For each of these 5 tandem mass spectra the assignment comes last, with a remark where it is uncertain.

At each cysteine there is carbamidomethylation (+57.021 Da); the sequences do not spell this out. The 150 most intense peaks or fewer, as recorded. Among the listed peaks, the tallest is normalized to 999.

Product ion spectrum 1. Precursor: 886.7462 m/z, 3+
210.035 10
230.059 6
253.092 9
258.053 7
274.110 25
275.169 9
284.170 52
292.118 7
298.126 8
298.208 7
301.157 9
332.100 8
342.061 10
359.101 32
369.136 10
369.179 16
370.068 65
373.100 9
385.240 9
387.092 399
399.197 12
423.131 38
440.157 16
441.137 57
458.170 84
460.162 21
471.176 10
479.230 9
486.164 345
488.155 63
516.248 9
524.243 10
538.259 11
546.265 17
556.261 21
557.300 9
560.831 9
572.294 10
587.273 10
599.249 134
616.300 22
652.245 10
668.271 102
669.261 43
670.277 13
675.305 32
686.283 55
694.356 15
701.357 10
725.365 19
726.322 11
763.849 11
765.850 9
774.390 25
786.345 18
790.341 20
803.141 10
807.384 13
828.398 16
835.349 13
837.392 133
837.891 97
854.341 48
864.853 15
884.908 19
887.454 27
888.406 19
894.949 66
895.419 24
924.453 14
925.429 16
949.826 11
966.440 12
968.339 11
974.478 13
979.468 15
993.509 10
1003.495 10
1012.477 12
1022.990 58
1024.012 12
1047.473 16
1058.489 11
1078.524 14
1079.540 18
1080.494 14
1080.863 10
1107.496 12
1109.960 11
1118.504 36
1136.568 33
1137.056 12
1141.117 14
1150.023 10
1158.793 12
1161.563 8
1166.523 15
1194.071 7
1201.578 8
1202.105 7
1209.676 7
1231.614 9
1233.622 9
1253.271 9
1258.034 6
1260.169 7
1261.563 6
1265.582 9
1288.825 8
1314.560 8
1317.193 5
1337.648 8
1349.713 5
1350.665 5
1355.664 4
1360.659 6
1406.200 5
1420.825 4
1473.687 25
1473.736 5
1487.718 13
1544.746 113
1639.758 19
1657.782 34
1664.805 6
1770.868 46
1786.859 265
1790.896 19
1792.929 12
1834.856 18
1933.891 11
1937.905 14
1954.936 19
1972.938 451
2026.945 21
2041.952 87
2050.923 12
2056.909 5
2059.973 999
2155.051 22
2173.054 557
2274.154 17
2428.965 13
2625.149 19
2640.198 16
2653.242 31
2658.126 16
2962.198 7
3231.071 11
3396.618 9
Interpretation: CN[Ammonia-loss]EVLSWLEANQLAEKDEFDHK
Chance of being right: 75%
Assignments: 2059.973 y_17; 2173.054 y_18; 1972.938 y_16; 387.092 b_3; 486.164 b_4; 1786.859 y_15; 599.249 b_5; 837.392 y_14²⁺; 1544.746 y_13; 668.271 b_6-H2O; 837.891 y_14²⁺ M+1; 2041.952 y_17-H2O; 458.170 a_4; 370.068 b_3-NH3; 686.283 b_6; 284.170 y_2; 854.341 b_7-H2O; 669.261 b_6-NH3; 1118.504 y_9; 1136.568 y_19²⁺; 359.101 a_3; 675.305 y_5; 1473.687 y_12; 2155.051 y_18-H2O; 616.300 y_10²⁺; 790.341 y_6; 1954.936 y_16-H2O; 546.265 y_4; 828.398 y_14-H2O²⁺; 1047.473 y_8; 1078.524 y_18-NH3²⁺; 399.197 y_3; 524.243 y_8²⁺; 1231.614 y_10; 516.248 SWLE internal; 253.092 DH internal; 258.053 b_2; 230.059 a_2

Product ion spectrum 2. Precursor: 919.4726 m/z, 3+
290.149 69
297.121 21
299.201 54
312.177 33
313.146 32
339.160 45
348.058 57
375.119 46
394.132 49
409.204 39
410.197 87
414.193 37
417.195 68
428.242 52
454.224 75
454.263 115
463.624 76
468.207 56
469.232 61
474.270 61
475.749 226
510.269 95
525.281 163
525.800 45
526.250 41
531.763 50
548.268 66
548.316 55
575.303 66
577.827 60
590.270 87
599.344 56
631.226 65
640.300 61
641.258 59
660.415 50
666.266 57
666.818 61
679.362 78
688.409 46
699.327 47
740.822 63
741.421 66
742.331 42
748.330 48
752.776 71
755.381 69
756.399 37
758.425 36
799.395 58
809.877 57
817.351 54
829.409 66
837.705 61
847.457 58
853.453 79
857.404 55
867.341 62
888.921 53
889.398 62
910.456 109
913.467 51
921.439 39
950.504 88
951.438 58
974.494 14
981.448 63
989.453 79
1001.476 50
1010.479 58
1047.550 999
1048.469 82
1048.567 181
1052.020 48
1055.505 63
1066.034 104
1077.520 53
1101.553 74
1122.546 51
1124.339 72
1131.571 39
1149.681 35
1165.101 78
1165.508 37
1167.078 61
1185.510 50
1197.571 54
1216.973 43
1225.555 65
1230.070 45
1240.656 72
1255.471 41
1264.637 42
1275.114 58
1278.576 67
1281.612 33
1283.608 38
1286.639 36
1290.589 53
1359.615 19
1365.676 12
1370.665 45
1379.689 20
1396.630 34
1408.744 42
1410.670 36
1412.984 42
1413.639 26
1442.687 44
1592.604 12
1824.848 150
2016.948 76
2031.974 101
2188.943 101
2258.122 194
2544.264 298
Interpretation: VLSQAGALQLGADFSQTPPVDDVLHR plus a sodium ion in place of a proton (+21.982 Da), site not determined
Chance of being right: 30%
Assignments: 1047.550 y_9; 2544.264 y_24; 475.749 y_8²⁺; 2258.122 y_21; 950.504 y_8; 853.453 y_7; 1165.101 y_22²⁺; 2016.948 y_18; 428.242 b_4; 913.467 prec-H2O³⁺; 526.250 PVDDV internal; 1131.571 y_10-NH3; 312.177 y_2

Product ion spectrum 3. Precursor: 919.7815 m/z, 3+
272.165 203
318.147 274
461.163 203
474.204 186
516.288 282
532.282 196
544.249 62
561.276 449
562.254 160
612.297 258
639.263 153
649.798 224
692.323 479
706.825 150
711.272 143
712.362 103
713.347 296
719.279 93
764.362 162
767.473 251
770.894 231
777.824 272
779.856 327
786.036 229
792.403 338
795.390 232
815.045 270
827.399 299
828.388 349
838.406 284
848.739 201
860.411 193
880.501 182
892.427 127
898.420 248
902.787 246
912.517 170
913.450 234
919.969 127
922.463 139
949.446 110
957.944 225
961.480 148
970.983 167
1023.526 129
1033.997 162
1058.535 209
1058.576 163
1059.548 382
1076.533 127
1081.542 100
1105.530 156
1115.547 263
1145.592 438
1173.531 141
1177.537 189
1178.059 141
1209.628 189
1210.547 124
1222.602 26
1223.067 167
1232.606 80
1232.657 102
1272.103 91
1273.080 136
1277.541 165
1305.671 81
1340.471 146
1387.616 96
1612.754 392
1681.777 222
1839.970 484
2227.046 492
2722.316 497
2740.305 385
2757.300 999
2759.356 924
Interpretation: TITSQWKEEDATLSSPAVVMPTMGR + a sodium ion in place of a proton (+21.982 Da) (site open)
Chance of being right: 40%
Assignments: 2227.046 y_20; 692.323 y_6; 561.276 y_5; 1145.592 y_11; 1612.754 b_14; 1681.777 b_15-H2O; 1058.535 y_10; 1105.530 y_20-NH3²⁺; 706.825 b_12²⁺; 961.480 y_9; 1178.059 y_21²⁺; 892.427 y_17²⁺; 1272.103 y_23²⁺; 1232.606 y_12; 544.249 y_5-NH3

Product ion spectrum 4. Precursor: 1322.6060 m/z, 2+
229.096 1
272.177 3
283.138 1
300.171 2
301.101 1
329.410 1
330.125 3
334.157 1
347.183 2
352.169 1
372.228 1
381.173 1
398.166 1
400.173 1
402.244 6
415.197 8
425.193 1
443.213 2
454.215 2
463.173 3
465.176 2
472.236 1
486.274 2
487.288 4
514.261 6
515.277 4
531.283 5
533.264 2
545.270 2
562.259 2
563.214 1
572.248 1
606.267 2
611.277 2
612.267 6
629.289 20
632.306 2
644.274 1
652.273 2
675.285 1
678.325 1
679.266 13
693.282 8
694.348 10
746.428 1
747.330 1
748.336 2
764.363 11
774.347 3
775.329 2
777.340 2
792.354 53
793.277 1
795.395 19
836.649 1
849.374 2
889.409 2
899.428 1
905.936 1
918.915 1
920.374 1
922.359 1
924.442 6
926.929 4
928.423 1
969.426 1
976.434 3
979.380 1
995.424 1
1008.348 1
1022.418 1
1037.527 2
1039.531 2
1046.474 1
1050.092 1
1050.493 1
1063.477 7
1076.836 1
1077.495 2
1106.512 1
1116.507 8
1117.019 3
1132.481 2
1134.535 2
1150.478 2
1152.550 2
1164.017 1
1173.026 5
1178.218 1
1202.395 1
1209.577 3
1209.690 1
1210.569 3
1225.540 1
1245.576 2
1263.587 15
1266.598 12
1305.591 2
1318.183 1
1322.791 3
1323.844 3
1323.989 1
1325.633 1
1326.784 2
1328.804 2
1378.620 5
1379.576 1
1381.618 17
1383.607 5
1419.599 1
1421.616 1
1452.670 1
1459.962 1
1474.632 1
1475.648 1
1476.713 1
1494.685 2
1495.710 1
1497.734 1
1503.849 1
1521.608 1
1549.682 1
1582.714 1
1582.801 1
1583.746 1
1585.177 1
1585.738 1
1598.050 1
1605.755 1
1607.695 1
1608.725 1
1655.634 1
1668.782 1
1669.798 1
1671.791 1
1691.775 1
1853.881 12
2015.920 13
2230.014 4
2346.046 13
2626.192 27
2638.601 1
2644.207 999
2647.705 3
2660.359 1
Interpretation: WIDVDYPSSSIN[Deamidated]GGDIETYENIR
Chance of being right: 60%
Assignments: 2644.207 prec; 792.354 b_6; 629.289 b_5; 795.395 y_6; 1381.618 y_12; 1263.587 b_11; 2015.920 y_18; 1266.598 y_11; 764.363 a_6; 694.348 y_5; 415.197 b_3; 1063.477 b_9; 402.244 y_3; 514.261 b_4; 924.442 y_7; 1173.026 y_21²⁺; 1378.620 b_12; 531.283 y_4; 2230.014 y_20; 926.929 y_17²⁺; 976.434 b_8; 272.177 a_2; 774.347 b_6-H2O; 1209.577 y_10; 1152.550 y_9; 1037.527 y_8; 611.277 b_5-H2O; 1134.535 y_9-H2O; 1245.576 b_11-H2O; 1132.481 b_10-H2O; 300.171 b_2; 889.409 b_7; 1494.685 y_13; 1106.512 y_20-H2O²⁺; 1164.017 y_21-H2O²⁺; 1607.695 b_15; 1668.782 y_15; 1669.798 y_15 M+1; 1475.648 b_14-NH3; 1474.632 b_14-H2O; 1476.713 y_13-H2O

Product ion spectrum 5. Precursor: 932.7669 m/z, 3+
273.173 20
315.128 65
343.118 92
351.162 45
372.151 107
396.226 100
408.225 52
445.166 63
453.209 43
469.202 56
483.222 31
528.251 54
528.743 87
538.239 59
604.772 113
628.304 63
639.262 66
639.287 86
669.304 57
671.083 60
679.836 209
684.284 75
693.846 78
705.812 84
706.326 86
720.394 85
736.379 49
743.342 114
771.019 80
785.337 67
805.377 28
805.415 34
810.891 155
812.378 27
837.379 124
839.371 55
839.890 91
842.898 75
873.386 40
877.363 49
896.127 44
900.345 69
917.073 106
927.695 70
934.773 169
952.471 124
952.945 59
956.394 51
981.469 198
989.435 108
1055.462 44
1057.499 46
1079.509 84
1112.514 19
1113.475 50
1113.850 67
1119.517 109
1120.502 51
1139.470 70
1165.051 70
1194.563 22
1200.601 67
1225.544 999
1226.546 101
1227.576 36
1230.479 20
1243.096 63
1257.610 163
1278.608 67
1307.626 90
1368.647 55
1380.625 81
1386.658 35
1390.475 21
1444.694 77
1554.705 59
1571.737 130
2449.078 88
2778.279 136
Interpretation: GEQGPP[Oxidation]GPTGPQGPIGQP[Oxidation]GPSGADGEP[Oxidation]GPR
Chance of being right: 35%
Assignments: 1225.544 y_13; 810.891 y_17²⁺; 1571.737 b_17; 837.379 b_9; 743.342 y_7; 604.772 y_13-NH3²⁺; 1119.517 b_12; 372.151 b_4; 1226.546 y_13 M+1; 396.226 QGPI internal; 705.812 y_15²⁺; 1079.509 y_23²⁺; 639.262 b_7; 315.128 b_3; 628.304 y_6; 1554.705 b_17-NH3; 469.202 b_5; 1368.647 b_15-H2O; 528.251 y_11²⁺; 877.363 b_10-NH3; 1055.462 y_11; 1386.658 b_15; 483.222 P[Oxidation]GPSGA internal; 1112.514 y_12

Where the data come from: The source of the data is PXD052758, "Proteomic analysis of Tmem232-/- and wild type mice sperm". The sample analysed here came from Mus musculus. Peptides were produced with trypsin as the protease. The peptides were measured on timsTOF Pro. Fragment m/z values are singly charged equivalents where a charge could be assigned, and as recorded otherwise.